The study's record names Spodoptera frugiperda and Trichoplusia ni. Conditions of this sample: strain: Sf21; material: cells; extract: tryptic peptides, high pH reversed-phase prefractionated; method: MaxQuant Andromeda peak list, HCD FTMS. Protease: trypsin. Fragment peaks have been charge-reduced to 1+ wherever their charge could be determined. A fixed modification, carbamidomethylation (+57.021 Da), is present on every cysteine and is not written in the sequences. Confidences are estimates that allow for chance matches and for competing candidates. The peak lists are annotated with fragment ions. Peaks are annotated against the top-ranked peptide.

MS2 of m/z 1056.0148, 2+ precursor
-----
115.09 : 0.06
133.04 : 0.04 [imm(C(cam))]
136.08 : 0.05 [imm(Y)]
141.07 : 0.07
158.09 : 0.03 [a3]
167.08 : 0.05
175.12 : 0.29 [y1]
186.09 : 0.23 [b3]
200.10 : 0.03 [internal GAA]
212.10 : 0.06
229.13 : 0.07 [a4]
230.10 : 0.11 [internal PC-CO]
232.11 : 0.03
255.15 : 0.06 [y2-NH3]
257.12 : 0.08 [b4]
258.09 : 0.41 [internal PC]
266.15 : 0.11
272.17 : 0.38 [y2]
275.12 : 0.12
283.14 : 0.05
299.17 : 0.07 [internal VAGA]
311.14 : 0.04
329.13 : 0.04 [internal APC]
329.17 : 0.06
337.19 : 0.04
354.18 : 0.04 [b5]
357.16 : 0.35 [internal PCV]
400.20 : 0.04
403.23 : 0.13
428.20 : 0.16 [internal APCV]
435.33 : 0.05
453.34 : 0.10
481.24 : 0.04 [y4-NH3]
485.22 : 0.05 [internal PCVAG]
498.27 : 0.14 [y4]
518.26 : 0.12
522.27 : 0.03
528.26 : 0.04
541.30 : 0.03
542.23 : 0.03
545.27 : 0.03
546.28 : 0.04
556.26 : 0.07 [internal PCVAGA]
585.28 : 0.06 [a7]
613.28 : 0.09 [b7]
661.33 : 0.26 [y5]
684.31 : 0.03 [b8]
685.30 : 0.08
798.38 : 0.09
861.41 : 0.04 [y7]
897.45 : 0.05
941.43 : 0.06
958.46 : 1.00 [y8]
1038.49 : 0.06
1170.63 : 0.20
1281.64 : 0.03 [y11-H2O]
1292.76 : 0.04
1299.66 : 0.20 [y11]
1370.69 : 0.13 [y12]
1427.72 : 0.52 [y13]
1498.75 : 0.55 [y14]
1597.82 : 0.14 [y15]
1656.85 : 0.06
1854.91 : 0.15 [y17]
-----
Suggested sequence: GGAAPCVAGAELVPAEYPEPR, probability 99%
Modifications: only the fixed ones | Elemental formula: C92H143N25O30S | Theoretical neutral mass: 2110.0153 Da | Error: -0.1 ppm | Matched intensity: 75% | Backbone bonds with an ion: 14 of 20 | Precursor neutral mass: 2110.015 Da | Residues the ladder does not order: G1-A3, E11-V13, A15-E16, P18-E19